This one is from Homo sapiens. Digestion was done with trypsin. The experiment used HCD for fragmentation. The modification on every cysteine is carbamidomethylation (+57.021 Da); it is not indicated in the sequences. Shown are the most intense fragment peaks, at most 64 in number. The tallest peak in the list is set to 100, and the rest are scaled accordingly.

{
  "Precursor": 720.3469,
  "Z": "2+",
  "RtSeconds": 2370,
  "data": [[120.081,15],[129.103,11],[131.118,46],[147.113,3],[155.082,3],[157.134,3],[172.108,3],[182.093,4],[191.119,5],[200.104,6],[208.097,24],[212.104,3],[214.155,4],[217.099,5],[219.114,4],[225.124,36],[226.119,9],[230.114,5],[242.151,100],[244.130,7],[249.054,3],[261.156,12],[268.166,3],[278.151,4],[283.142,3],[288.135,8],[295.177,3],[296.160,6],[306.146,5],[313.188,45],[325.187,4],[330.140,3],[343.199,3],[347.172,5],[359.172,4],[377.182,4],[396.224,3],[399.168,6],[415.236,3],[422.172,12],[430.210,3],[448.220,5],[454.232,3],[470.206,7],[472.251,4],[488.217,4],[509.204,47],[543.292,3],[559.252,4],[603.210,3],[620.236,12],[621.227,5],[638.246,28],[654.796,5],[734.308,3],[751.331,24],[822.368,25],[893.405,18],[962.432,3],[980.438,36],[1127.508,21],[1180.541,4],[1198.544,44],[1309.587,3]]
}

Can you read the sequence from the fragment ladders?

The precursor ion at m/z 720.3469 carries charge 2+, so its neutral mass is 1438.679 Da.

With water plus a proton (19.018) as the starting point, the y ladder from the C-terminus reads:
y1 147.113: +128.095 = K
y3 422.172: +275.059 = maybe C(+57.02) + D; order not shown
y4 509.204: +87.032 = S
y5 638.246: +129.042 = E
y6 751.331: +113.085 = L/I
y7 822.368: +71.037 = A
y8 893.405: +71.037 = A
y9 980.438: +87.033 = S
y10 1127.508: +147.070 = F
y11 1198.544: +71.036 = A
How far from the last y ion to MH+? 241.14 = maybe L/I + Q; order not shown

From the N-terminus, the b series, with one proton (1.007) as its origin:
b2 242.151: +241.144 = maybe L/I + Q; order not shown
b3 313.188: +71.037 = A

Sequence with mass gaps: [241.144 Da]AFSAALES[275.059 Da]K. Any L could be I.

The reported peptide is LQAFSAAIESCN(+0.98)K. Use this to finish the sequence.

Gap 241.144 -> LQ (241.143)
Gap 275.059 -> C(+57.02)N(+0.98) (275.058)
Calculated mass 1438.676 Da; observed 1438.679 Da.

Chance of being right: 99%
Peak labels:
* 120.08 = imm(F)
* 129.10 = y1-H2O
* 147.11 = y1
* 172.11 = internal QA-CO
* 191.12 = internal AF-CO
* 200.10 = internal QA
* 212.10 = internal SAA-H2O
* 214.16 = a2
* 219.11 = internal AF
* 225.12 = b2-NH3
* 230.11 = internal SAA
* 242.15 = b2
* 244.13 = y2-H2O
* 288.14 = internal AFS-H2O
* 295.18 = b3-H2O
* 296.16 = b3-NH3
* 306.15 = internal AFS
* 313.19 = b3
* 343.20 = internal SAAI
* 347.17 = internal QAF
* 377.18 = internal AFSA
* 422.17 = y3
* 509.20 = y4
* 620.24 = y5-H2O
* 638.25 = y5
* 654.80 = y12-H2O(2+)
* 734.31 = y6-NH3
* 751.33 = y6
* 822.37 = y7
* 893.41 = y8
* 962.43 = y9-H2O
* 980.44 = y9
* 1127.51 = y10
* 1180.54 = y11-H2O
* 1198.54 = y11
* 1309.59 = y12-NH3